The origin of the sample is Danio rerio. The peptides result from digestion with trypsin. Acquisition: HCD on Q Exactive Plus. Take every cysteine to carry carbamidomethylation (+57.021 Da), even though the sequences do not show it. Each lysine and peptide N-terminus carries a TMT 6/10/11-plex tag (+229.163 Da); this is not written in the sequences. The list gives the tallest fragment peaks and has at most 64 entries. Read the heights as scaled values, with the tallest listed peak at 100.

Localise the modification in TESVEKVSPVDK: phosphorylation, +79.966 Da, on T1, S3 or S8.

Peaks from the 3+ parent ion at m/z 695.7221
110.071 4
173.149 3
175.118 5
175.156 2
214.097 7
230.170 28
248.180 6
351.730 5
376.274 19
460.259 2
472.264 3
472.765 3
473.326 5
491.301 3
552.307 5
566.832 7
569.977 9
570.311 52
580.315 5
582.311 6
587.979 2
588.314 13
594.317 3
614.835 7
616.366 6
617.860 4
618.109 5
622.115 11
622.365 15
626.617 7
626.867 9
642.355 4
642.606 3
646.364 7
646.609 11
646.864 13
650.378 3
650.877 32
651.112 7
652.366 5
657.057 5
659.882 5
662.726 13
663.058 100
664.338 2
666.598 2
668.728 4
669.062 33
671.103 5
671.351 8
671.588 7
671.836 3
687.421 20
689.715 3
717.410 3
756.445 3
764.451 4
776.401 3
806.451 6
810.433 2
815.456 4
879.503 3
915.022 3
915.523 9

S8 is the site: TESVEKVS(+79.97)PVDK. Ion evidence (b6++ at 566.832, b7++ at 616.366 and b4 at 646.364) fits S8, not S3. The site that agrees with b6++ at 566.832, b7++ at 616.366 and b4 at 646.364 is S8 and not T1.

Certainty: secure
Ions assigned: 663.058 = parent-H3PO4+++; 650.877 = b8-H3PO4++; 230.170 = cleaved tag; 687.421 = y4; 376.274 = y1; 646.864 = y7-H2O++; 566.832 = b6++; 646.364 = b4; 806.451 = b11-H3PO4++; 616.366 = b7++; 764.451 = y10-H3PO4++; 491.301 = y2; 756.445 = y5-H3PO4; 689.715 = parent-H2O+++; 460.259 = b2